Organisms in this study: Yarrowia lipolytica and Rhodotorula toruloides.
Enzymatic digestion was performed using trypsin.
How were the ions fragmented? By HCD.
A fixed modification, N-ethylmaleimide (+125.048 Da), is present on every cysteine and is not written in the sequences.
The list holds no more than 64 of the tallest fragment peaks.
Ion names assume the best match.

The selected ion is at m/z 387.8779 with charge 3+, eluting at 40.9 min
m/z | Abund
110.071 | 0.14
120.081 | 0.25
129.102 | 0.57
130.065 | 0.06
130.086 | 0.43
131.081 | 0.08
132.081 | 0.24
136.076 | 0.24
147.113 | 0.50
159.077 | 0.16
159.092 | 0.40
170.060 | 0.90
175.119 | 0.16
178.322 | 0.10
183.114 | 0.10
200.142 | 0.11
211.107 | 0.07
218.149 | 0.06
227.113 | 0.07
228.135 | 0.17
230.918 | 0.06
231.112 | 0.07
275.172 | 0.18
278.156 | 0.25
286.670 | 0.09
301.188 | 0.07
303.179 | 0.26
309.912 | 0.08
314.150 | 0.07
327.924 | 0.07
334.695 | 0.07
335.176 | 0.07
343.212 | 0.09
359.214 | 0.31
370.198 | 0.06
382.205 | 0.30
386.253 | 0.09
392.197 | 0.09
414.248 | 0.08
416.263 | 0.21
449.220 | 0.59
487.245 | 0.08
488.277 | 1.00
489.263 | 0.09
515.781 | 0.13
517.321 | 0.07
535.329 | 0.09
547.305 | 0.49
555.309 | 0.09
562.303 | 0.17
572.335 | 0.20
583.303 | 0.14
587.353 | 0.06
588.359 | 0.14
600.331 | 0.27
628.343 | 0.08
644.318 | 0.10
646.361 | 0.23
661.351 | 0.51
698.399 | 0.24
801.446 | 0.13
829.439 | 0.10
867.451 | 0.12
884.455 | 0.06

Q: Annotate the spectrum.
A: 129.102: y1-18, 130.086: y1-17, 147.113: y1, 159.092: imm(W), 228.135: int(LGG), 278.156: y2, 335.176: y3, 382.205: parent-17^3, 392.197: y4, 414.248: int(SRGI), 449.220: y5, 487.245: b4, 488.277: y10^2, 562.303: y6, 572.335: a5, 583.303: b5-17, 600.331: b5, 867.451: b9-17

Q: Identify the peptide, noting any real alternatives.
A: WSRGILGGGMK, probability 99%

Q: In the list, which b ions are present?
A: b4 and b5.